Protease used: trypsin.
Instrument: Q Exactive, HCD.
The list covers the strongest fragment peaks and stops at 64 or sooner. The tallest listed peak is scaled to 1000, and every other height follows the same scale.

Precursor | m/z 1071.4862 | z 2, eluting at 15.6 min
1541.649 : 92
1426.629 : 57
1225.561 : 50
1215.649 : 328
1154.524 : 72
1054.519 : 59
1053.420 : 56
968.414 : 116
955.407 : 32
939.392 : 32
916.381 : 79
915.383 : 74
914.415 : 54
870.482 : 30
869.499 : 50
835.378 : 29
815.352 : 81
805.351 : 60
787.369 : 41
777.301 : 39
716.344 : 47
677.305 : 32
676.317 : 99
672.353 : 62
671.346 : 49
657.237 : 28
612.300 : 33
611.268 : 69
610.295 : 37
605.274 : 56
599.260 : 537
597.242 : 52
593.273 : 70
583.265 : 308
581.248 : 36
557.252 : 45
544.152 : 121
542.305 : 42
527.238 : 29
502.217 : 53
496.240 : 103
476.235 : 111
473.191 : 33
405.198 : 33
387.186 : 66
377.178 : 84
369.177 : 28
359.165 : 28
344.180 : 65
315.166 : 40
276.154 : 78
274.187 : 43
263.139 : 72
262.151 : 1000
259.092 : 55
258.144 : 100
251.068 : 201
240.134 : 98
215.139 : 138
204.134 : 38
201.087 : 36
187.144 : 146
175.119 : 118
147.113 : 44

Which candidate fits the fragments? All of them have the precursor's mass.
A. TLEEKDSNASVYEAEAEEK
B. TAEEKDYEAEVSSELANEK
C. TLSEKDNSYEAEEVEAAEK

The answer is A. b and y ions that find a matching peak: 16 for A, 2 for B and 3 for C.

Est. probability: 0.99
Fragment matches: 147.113 y1 | 187.144 a2 | 215.139 b2 | 258.144 y2-18 | 276.154 y2 | 344.180 b3 | 387.186 y3-18 | 405.198 y3 | 476.235 y4 | 605.274 y5 | 676.317 y6 | 716.344 b6 | 805.351 y7 | 835.378 y15^2 | 955.407 y17-18^2 | 968.414 y8 | 1154.524 y10 | 1225.561 y11 | 1426.629 y13 | 1541.649 y14